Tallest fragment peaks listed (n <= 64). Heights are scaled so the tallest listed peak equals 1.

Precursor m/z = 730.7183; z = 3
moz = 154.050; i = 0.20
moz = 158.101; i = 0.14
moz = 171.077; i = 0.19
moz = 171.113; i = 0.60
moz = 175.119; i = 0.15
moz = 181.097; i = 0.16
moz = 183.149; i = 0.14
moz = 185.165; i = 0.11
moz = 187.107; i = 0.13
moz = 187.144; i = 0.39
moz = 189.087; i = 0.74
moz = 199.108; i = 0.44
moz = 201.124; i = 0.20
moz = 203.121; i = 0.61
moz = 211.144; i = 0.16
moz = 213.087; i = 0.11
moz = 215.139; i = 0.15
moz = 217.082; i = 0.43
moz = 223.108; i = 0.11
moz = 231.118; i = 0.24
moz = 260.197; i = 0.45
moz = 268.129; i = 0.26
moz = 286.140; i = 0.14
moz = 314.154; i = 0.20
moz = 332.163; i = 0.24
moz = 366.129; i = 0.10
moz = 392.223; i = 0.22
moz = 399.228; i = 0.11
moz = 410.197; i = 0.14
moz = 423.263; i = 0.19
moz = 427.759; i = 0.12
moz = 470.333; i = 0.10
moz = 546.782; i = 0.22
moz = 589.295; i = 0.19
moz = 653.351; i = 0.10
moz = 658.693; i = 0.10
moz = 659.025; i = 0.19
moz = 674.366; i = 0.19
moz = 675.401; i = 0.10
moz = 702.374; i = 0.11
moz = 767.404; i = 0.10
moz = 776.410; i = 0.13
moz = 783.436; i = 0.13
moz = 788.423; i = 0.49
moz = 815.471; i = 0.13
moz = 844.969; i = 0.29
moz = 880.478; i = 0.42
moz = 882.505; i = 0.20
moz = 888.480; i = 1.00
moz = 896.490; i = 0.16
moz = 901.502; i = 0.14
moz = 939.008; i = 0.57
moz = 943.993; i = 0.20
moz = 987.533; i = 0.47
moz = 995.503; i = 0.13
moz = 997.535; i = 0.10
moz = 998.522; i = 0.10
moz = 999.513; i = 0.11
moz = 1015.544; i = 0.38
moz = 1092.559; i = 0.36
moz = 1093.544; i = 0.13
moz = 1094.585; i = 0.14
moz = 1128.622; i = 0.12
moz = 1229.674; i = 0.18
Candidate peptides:
* SEPTSLIDRVPN[Deamidated]GGITEYIK (99%)
Monoisotopic mass: 2189.1216 Da; Matched intensity: 57%; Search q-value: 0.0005; Source protein: Acyl-coenzyme A oxidase acox-1.1 (acox-1.1, O62140); Residues: 474-493; Residues the ladder does not order: S1-E2, I7-D8, G13-I15, T16-E17, I19-K20
Fragment ions: y16++ at 888.480, a2+ at 189.087, internal GI at 171.113, y17++ at 939.008, y14++ at 788.423, y18++ at 987.533, y2+ at 260.197, internal PT at 199.108, b2+ at 217.082, y8+ at 880.478, internal IT-CO at 187.144, y10+ at 1092.559, y15++ at 844.969, y10++ at 546.782, internal SL at 201.124, y12++ at 674.366, y3+ at 423.263, y18+++ iso1 at 659.025, internal PT-H2O at 181.097, internal IT at 215.139, a3+ at 286.140, y9+ at 995.503, internal PN[Deamidated] at 213.087, b9+ at 999.513, y5+ at 653.351, y18+++ at 658.693

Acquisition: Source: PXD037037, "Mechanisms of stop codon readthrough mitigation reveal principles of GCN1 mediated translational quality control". Species in the dataset: Caenorhabditis elegans and Homo sapiens. Enzyme used for proteolysis: trypsin. Peptides were fragmented with HCD and the spectra were recorded on Q Exactive HF.